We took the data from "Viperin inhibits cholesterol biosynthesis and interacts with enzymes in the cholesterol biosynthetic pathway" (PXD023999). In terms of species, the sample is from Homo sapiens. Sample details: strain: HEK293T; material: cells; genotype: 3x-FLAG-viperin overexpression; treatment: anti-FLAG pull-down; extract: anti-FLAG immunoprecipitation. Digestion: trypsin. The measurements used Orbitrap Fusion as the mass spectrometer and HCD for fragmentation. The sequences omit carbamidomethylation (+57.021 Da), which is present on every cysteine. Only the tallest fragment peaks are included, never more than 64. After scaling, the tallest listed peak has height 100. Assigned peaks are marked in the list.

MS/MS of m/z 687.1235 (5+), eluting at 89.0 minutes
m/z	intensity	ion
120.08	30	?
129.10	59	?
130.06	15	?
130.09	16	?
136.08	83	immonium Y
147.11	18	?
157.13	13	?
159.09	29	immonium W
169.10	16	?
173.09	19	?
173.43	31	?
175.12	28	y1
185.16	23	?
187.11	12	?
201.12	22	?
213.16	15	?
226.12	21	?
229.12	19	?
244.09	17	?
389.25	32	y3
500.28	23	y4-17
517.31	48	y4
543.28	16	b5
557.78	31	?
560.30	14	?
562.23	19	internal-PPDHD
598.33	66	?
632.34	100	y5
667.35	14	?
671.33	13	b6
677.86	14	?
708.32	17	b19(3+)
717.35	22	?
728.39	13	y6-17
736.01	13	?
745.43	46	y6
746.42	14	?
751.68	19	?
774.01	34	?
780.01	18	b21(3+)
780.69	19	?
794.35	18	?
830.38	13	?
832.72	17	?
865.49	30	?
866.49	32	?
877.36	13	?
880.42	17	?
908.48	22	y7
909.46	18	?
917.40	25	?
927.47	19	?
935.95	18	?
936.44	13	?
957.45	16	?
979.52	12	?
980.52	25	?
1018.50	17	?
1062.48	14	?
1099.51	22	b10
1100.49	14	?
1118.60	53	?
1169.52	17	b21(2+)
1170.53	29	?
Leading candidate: KVGEEQGQENPPDHDPIHDQSWYLDQTLR (fairly confident)
Modifications: none
Monoisotopic mass: 3430.5814 Da
Precursor mass error: -0.1 ppm
Cleavages seen: 11 of 28
From protein: Lysine-specific demethylase 3B (KDM3B, Q7LBC6)
Precursor neutral mass: 3430.581 Da
Order taken from the database: K1-E5, G7-N10, P11-D19, Q20-S21, T27-L28